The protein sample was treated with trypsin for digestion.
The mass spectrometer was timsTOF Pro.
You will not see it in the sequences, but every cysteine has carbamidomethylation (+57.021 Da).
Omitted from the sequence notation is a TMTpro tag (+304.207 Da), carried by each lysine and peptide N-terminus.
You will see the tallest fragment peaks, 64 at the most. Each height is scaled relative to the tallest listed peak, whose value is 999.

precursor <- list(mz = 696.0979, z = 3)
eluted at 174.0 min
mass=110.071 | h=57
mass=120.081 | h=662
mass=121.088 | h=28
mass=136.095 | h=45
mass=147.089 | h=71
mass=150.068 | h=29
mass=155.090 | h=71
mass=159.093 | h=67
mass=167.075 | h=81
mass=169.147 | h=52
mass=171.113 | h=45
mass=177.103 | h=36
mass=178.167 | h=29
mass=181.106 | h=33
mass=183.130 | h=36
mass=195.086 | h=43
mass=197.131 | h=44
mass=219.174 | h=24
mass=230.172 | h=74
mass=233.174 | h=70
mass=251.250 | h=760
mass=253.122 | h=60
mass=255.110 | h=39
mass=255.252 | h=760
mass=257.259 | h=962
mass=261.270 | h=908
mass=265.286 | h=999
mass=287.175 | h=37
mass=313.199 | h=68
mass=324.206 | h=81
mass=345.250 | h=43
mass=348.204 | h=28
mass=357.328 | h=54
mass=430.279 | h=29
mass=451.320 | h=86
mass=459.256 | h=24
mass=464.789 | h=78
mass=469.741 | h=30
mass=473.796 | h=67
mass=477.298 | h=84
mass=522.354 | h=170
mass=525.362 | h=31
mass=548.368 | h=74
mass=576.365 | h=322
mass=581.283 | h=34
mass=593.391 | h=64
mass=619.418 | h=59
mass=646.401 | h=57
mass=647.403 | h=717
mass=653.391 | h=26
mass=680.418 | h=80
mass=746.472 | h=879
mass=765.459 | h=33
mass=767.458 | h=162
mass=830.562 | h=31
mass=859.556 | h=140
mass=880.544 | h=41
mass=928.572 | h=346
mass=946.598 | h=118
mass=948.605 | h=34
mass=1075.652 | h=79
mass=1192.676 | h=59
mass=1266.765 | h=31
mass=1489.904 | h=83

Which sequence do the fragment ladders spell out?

Precursor: m/z 696.0979; charge: 3+; neutral mass: 2085.272 Da.

The y-ion series, read from the C-terminus, with a start of 19.018 (water plus a proton):
y1 451.320: +432.302 = K(+304.21)
y2 522.354: +71.034 = A
y3 593.391: +71.037 = A
y4 680.418: +87.027 = S
y5 767.458: +87.040 = S
y6 880.544: +113.086 = L/I
Last y ion to whole peptide (MH+): 1205.74 = a stretch that the mass alone does not identify

b ladder, starting at 1.007 for a proton, read from the N-terminus:
b2 477.298: +476.291 = a gap, perhaps A + T, after taking off the terminal +304.21
b3 576.365: +99.067 = V
b4 647.403: +71.038 = A
b5 746.472: +99.069 = V
b6 859.556: +113.084 = L/I
b7 946.598: +87.042 = S

b 946.598 plus y 880.544 differs from the neutral mass plus two protons by 260.14 = a gap, perhaps F + L/I

Partial sequence: {476.291}VAVLS{260.14}LSSAAK. L = Leu or Ile.

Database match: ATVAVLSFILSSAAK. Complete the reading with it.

476.291 Da is [+304.2071]-AT, whose residues add up to 476.292.
260.14 Da is FI, whose residues add up to 260.152.
The whole peptide comes to 2085.269 Da, against 2085.272 measured.

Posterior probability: 99%
Fragment assignments:
451.320	y1
522.354	y2
593.391	y3
680.418	y4
767.458	y5
880.544	y6
477.298	b2
576.365	b3
647.403	b4
746.472	b5
859.556	b6
946.598	b7
928.572	b7-H2O
1075.652	b8-H2O
548.368	a3
120.081	F immonium